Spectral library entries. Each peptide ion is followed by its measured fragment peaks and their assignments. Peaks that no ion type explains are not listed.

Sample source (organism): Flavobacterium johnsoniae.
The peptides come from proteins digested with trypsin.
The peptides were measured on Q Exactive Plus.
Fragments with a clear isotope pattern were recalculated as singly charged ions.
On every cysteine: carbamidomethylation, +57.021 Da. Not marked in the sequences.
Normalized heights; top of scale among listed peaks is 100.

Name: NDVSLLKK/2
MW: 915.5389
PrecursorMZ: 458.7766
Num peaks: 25
72.081 100 immonium V
84.081 67 immonium K-17
86.097 42 immonium L/I
87.056 39 a1
88.040 45 immonium D
129.102 65 y1-18
130.086 27 y1-17
147.112 43 y1
173.128 9 internal SL-28
187.107 13 internal VS
201.122 17 internal SL
202.081 31 a2
230.077 80 b2
242.186 17 internal LK
275.207 30 y2
282.180 11 internal VSL-18
300.190 9 internal VSL
312.116 10 b3-17
329.144 15 b3
388.291 11 y3
450.266 6 parent-17(2+)
501.372 7 y4
588.407 99 y5
687.477 58 y6
802.499 18 y7
Confidence: confident, 99%

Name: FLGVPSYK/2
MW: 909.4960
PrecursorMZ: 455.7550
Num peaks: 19
70.066 12 immonium P
72.081 13 immonium V
84.081 13 immonium K-17
86.097 65 immonium L/I
120.081 100 immonium F
129.102 23 y1-18
130.086 4 y1-17
136.075 7 immonium Y
147.112 19 y1
169.133 14 internal VP-28
185.092 4 internal PS
197.127 30 internal VP
233.164 54 a2
261.159 7 b2
310.176 5 y2
318.181 9 b3
494.259 58 y4
650.349 36 y6
763.430 4 y7
Confidence: confident, 99%

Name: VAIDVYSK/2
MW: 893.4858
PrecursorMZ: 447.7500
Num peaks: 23
72.081 100 immonium V
84.081 3 immonium K-17
86.097 33 immonium L/I
129.102 4 y1-18
130.086 2 y1-17
136.076 7 immonium Y
143.118 45 a2
147.113 5 y1
171.113 31 b2
216.134 3 y2-18
229.118 4 internal ID
234.145 17 y2
251.102 1 internal YS
300.155 4 internal AID
328.187 8 internal IDV
371.226 2 a4
379.197 2 y3-18
397.208 22 y3
399.224 4 b4
496.276 19 y4
611.303 27 y5
724.387 36 y6
795.423 29 y7
Confidence: confident, 99%